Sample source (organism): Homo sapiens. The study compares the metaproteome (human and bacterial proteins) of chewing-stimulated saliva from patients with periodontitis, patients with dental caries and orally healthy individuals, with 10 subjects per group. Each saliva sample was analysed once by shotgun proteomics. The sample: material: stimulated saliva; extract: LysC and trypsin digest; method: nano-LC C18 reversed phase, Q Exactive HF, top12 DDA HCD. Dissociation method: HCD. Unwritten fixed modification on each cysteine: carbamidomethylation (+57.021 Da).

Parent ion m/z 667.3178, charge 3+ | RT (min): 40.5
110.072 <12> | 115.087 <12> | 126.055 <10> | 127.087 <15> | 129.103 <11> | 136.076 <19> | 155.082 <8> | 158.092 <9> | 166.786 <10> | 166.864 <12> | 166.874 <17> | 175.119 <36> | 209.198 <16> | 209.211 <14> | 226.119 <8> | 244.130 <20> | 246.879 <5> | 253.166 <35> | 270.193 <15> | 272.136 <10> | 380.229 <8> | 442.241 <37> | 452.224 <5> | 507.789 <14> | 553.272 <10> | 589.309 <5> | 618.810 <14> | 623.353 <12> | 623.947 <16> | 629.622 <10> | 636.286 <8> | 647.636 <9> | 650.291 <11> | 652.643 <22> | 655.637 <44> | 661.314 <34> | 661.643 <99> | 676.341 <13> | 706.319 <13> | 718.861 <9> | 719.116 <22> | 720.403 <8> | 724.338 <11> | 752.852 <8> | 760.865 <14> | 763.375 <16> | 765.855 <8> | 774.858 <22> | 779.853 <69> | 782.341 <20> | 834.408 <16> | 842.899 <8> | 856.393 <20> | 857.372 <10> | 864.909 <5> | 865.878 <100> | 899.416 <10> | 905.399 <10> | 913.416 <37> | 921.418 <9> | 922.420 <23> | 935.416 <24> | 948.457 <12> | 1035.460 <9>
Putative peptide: LRGDFSSANNRDNTYNR
Estimated confidence: 99%
Lower-ranked matches: none
Modified residues: none
Precursor mass error: +3.0 ppm
Share of listed intensity explained: 64%
Source protein: Fibrinogen alpha chain (FGA, P02671)
Protein positions: 113-129
Species: Homo sapiens
Precursor neutral mass: 1998.932 Da
Order taken from the database: G3-D4, N10-R11, D12-N13
Annotated peaks:
127.087,b2-NH3(2+)
136.076,imm(Y)
158.092,y1-NH3
175.119,y1
253.166,b2-NH3
270.193,b2
272.136,y2-NH3
442.241,b4
452.224,y3
553.272,y4
589.309,b5
629.622,y16(3+)
650.291,y5-NH3
661.314,p-H2O(3+)
661.643,p-NH3(3+)
676.341,b6
706.319,y12(2+)
724.338,b13(2+)
763.375,b7
765.855,b14-H2O(2+)
774.858,b14(2+)
779.853,y13(2+)
782.341,y6
834.408,b8
856.393,b15(2+)
857.372,y15-NH3(2+)
865.878,y15(2+)
913.416,b16(2+)
921.418,y7-NH3
935.416,y16-NH3(2+)
948.457,b9
1035.460,y8-NH3